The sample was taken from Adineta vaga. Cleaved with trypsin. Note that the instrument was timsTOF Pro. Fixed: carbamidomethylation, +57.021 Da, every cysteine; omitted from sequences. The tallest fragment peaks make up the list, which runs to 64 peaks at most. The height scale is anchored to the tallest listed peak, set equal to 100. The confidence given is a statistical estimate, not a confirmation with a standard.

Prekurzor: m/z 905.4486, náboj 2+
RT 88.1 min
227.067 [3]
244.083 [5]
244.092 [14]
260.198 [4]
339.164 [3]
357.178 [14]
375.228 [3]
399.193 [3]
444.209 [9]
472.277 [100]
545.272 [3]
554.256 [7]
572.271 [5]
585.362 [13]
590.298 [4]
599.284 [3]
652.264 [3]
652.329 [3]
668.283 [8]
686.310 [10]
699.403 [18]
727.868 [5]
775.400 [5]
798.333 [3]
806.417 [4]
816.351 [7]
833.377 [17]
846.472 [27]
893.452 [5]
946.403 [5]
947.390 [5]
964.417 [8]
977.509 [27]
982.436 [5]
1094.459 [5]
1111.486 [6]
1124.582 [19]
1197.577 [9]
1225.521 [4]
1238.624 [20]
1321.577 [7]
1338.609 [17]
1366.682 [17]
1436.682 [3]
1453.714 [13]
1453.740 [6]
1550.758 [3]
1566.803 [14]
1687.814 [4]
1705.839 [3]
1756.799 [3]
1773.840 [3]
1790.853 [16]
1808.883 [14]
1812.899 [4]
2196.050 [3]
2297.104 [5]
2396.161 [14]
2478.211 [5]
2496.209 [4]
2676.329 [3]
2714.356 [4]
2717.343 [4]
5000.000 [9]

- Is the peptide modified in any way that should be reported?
  No reportable modification.

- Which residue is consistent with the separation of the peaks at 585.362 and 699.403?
  The gap amounts to 114.041; the matching residue is asparagine (N) at residue mass 114.043.

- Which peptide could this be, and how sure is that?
  DQLSQNFMFNIPDLK - 0.99

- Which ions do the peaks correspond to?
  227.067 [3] b(2)-NH3
244.083 [5] ?
244.092 [14] b(2)
260.198 [4] y(2)
339.164 [3] b(3)-H2O
357.178 [14] b(3)
375.228 [3] y(3)
399.193 [3] ?
444.209 [9] b(4)
472.277 [100] y(4)
545.272 [3] ?
554.256 [7] b(5)-H2O
572.271 [5] b(5)
585.362 [13] y(5)
590.298 [4] ?
599.284 [3] ?
652.264 [3] ?
652.329 [3] ?
668.283 [8] ?
686.310 [10] b(6)
699.403 [18] y(6)
727.868 [5] ?
775.400 [5] y(13)-NH3 2+
798.333 [3] ?
806.417 [4] ?
816.351 [7] b(7)-NH3
833.377 [17] b(7)
846.472 [27] y(7)
893.452 [5] ?
946.403 [5] b(8)-H2O
947.390 [5] b(8)-NH3
964.417 [8] b(8)
977.509 [27] y(8)
982.436 [5] ?
1094.459 [5] b(9)-NH3
1111.486 [6] b(9)
1124.582 [19] y(9)
1197.577 [9] ?
1225.521 [4] b(10)
1238.624 [20] y(10)
1321.577 [7] b(11)-NH3
1338.609 [17] b(11)
1366.682 [17] y(11)
1436.682 [3] y(12)-NH3
1453.714 [13] y(12)
1453.740 [6] ?
1550.758 [3] ?
1566.803 [14] y(13)
1687.814 [4] ?
1705.839 [3] ?
1756.799 [3] ?
1773.840 [3] ?
1790.853 [16] ?
1808.883 [14] ?
1812.899 [4] ?
2196.050 [3] ?
2297.104 [5] ?
2396.161 [14] ?
2478.211 [5] ?
2496.209 [4] ?
2676.329 [3] ?
2714.356 [4] ?
2717.343 [4] ?
5000.000 [9] ?

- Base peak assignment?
  The signal at m/z 472.277 is annotated y(4): the last 4 residues (PDLK), charge 1+.

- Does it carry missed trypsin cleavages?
  None.

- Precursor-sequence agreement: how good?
  Calculated m/z 905.4456 implies an error of +3.3 ppm.

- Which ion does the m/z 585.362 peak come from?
  m/z: 585.362 | Ion: y(5) | Description: the last 5 residues (IPDLK), charge 1+